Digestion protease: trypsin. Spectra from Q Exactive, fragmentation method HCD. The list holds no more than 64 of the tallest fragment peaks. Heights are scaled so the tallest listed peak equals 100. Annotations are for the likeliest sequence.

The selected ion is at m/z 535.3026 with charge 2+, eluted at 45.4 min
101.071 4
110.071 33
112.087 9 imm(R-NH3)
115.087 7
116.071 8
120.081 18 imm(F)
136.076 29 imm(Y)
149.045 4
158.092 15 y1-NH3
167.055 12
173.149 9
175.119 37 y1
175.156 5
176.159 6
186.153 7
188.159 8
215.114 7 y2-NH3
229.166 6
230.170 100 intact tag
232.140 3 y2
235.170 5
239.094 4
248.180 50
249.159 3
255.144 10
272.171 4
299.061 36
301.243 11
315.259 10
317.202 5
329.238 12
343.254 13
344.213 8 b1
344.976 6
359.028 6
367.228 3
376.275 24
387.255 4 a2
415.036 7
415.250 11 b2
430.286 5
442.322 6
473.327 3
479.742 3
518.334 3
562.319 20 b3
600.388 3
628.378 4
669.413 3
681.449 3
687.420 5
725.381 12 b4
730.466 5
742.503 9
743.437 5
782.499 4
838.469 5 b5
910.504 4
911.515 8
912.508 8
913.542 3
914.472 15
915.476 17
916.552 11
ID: (tmt)-NAFYIGR 98%
Error: -1.2 ppm; Explained intensity: 38%; Backbone bonds with an ion: 6 of 6; Observed mass: 1068.591 Da; Order not fixed by the main ion series: none